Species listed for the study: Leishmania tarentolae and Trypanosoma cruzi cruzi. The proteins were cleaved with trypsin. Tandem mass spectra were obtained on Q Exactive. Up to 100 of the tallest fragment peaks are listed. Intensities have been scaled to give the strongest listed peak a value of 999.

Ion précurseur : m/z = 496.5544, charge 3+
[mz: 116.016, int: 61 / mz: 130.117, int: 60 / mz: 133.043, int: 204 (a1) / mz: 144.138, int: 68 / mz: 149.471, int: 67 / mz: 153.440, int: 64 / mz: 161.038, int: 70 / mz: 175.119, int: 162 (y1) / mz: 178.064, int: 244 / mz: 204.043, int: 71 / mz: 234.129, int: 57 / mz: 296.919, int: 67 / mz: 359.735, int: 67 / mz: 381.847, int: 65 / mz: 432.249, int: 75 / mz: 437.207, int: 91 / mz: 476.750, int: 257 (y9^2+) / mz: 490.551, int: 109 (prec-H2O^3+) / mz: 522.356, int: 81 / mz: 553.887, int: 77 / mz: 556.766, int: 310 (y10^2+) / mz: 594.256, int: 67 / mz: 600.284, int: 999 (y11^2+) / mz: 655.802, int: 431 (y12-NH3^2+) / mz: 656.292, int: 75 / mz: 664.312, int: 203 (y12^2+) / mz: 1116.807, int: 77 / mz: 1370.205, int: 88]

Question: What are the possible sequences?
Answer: {"C[+57.0215]QSC[+57.0215]GGSYRASVR": "very high, 99%"}

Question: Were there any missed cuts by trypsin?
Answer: 1: after R9.

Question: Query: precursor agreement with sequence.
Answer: The mass error is +0.6 ppm, as the calculated m/z is 496.5541.

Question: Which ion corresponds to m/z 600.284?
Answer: You are looking at y11^2+ at m/z 600.284, which corresponds to the last 11 residues (SCGGSYRASVR), charge 2+.

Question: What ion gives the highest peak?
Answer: The ion observed at m/z 600.284 is y11^2+. It represents the last 11 residues (SCGGSYRASVR), charge 2+.